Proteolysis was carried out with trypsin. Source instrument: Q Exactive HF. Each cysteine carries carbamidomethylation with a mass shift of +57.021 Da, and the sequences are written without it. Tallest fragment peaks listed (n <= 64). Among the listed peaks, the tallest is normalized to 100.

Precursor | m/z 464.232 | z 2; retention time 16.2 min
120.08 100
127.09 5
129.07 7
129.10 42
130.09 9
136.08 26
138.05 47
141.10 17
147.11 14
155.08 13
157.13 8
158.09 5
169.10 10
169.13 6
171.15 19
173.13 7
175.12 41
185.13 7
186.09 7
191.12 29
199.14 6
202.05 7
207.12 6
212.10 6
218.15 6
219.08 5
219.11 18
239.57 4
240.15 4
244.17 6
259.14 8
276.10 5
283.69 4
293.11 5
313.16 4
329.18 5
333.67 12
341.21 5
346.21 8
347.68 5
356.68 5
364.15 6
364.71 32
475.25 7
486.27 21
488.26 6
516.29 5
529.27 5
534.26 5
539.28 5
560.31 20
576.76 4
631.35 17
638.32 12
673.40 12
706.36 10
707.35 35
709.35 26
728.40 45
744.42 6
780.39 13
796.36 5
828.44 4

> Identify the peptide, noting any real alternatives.
FAAYEQAK
Confidence: 0.99
Other contenders: none

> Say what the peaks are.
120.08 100 imm. F
127.09 5 ?
129.07 7 ?
129.10 42 y1-H2O
130.09 9 y1-NH3
136.08 26 imm. Y
138.05 47 ?
141.10 17 ?
147.11 14 y1
155.08 13 ?
157.13 8 ?
158.09 5 ?
169.10 10 ?
169.13 6 ?
171.15 19 ?
173.13 7 ?
175.12 41 ?
185.13 7 ?
186.09 7 ?
191.12 29 a2
199.14 6 ?
202.05 7 ?
207.12 6 ?
212.10 6 ?
218.15 6 y2
219.08 5 ?
219.11 18 b2
239.57 4 ?
240.15 4 ?
244.17 6 ?
259.14 8 ?
276.10 5 ?
283.69 4 ?
293.11 5 ?
313.16 4 ?
329.18 5 y3-NH3
333.67 12 ?
341.21 5 ?
346.21 8 y3
347.68 5 ?
356.68 5 ?
364.15 6 int. AYE
364.71 32 ?
475.25 7 y4
486.27 21 ?
488.26 6 ?
516.29 5 ?
529.27 5 ?
534.26 5 ?
539.28 5 ?
560.31 20 ?
576.76 4 ?
631.35 17 ?
638.32 12 y5
673.40 12 ?
706.36 10 ?
707.35 35 ?
709.35 26 y6
728.40 45 ?
744.42 6 ?
780.39 13 y7
796.36 5 ?
828.44 4 ?

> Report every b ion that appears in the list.
b2.

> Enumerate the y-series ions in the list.
y1, y2, y3, y4, y5, y6 and y7.

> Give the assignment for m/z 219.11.
Assignment for m/z 219.11: b2, i.e. the first 2 residues (FA), charge 1+.